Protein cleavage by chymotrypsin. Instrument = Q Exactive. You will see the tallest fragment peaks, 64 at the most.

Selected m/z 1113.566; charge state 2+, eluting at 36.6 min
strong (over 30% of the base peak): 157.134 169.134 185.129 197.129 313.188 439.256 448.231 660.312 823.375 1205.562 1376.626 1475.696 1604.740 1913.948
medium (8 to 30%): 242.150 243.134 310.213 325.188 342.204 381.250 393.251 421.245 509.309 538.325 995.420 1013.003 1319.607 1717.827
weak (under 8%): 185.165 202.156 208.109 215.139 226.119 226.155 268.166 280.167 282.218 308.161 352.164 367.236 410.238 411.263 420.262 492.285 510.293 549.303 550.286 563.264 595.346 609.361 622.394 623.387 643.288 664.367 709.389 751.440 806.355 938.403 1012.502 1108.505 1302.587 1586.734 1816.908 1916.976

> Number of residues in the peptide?
Length: 20 residues.

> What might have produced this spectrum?
1) ALQPVIEVGNPLGDYPDRSW: firm, 99%

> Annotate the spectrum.
823.375 = y(6), 1376.626 = y(12), 1205.562 = y(10), 197.129 = int. PV, 157.134 = a(2), 448.231 = y(3), 439.256 = int. PVIE, 169.134 = int. PV-CO, 185.129 = b(2), 1913.948 = y(17), 660.312 = y(5), 1604.740 = y(14), 1475.696 = y(13), 313.188 = b(3), 310.213 = int. PVI, 1717.827 = y(15), 995.420 = y(8), 538.325 = int. PVIEV, 1319.607 = y(11), 325.188 = int. QPV, 242.150 = int. LQ, 243.134 = int. IE, 509.309 = b(5), 342.204 = int. VIE, 1013.003 = y(18)-H2O 2+ isotope, 268.166 = int. PLG, 410.238 = b(4), 1916.976 = b(18)-H2O, 938.403 = y(7), 622.394 = b(6), 1586.734 = y(14)-H2O, 595.346 = int. PVIEVG, 1012.502 = y(18)-H2O 2+, 643.288 = y(5)-NH3, 563.264 = y(4), 492.285 = b(5)-NH3, 806.355 = y(6)-NH3, 226.119 = int. QP, 1302.587 = y(11)-NH3, 1108.505 = y(9), 215.139 = int. IE-CO, 751.440 = b(7)